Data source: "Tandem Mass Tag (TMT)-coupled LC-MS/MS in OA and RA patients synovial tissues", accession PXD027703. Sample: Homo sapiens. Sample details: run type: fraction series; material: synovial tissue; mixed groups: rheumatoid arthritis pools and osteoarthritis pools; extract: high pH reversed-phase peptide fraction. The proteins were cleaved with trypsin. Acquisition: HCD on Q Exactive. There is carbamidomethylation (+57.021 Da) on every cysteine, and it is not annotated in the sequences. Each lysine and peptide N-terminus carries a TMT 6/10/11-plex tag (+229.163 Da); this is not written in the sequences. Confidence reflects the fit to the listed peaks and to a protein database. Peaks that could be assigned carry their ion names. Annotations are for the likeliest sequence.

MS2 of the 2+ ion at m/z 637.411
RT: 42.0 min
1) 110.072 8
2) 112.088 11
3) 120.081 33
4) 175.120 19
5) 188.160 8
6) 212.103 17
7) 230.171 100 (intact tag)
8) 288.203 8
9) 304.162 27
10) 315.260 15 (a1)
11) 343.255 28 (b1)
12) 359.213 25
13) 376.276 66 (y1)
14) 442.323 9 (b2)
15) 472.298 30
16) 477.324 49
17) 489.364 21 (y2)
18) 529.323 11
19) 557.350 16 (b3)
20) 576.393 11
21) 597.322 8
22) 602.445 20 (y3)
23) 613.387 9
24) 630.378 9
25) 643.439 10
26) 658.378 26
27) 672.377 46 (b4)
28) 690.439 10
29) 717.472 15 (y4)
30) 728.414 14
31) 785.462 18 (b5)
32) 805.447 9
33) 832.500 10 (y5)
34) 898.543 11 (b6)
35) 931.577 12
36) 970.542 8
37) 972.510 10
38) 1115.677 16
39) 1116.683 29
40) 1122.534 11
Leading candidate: LVDDILK (99%)
Modifications: only the fixed ones; Chemical formula: C53[13C]8H106N10[15N]2O16; Calculated mass: 1272.8059 Da; Intensity explained: 46%; Bonds covered: 6 of 6; Source protein: Ras-related protein Rab-12 (RAB12, Q6IQ22); Residues: 200-206; Protein's organism: Homo sapiens; Measured neutral mass: 1272.807 Da
Likely also present: ELWFSDDPNVTK, 3+, precursor 637.01. Ions: b2 472.298, y2 477.324, y3 576.393, b3 658.378, y4 690.439, b4 805.447, b7 1122.534